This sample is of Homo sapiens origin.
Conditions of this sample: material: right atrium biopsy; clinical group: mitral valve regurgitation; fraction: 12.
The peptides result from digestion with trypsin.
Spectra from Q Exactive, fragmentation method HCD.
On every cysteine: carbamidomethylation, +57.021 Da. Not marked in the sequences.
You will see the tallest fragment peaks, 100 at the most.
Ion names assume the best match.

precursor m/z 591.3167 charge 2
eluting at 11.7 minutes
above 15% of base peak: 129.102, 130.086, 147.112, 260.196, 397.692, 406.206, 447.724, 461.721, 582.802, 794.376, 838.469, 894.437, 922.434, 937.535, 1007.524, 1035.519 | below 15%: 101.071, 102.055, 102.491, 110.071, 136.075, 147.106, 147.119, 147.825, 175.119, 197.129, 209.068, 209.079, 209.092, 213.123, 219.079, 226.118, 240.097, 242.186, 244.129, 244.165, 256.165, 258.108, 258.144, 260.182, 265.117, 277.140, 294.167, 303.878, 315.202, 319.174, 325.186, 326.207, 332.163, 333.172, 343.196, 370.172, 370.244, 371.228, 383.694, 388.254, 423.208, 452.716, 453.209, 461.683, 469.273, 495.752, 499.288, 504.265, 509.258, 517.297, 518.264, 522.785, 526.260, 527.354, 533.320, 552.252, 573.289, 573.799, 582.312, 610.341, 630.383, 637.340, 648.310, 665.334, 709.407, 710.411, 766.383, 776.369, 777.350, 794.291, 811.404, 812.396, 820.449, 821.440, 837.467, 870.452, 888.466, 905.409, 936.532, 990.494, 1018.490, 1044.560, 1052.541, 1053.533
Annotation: 147.112 y1 | 260.196 y2 | 388.254 y3 | 517.297 y4 | 630.383 y5 | 888.466 y7 | 1044.560 y8 | 522.785 y8^2 | 294.167 b2 | 423.208 b3 | 552.252 b4 | 665.334 b5 | 333.172 b5^2 | 794.376 b6 | 397.692 b6^2 | 922.434 b7 | 461.721 b7^2 | 1035.519 b8 | 518.264 b8^2 | 129.102 y1-18 | 130.086 y1-17 | 242.186 y2-18 | 370.244 y3-18 | 371.228 y3-17 | 499.288 y4-18 | 870.452 y7-18 | 277.140 b2-17 | 648.310 b5-17 | 776.369 b6-18 | 777.350 b6-17 | 905.409 b7-17 | 452.716 b7-18^2 | 453.209 b7-17^2 | 1018.490 b8-17 | 509.258 b8-18^2 | 637.340 a5 | 766.383 a6 | 894.437 a7 | 1007.524 a8 | 582.312 p-18^2 | 582.802 p-17^2 | 240.097 int(EQ-18) | 258.108 int(EQ) | 101.071 immonium Q | 102.055 immonium E | 110.071 immonium H
Proposed sequence: HREELEQLK
Probability: 0.99
PTMs: none
Monoisotopic mass: 1180.6200 Da
Precursor error: -1.0 ppm
Matched intensity: 73%
Backbone bonds with an ion: 8 of 8
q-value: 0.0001
Organism: Homo sapiens
Residues whose order the peaks leave open: none
Probable second peptide in the scan: DKVQVGHLQR (2+), giving 175.119 y1 | 244.129 b2 | 343.196 b3 | 610.341 y5 | 709.407 y6 | 837.467 y7 | 936.532 y8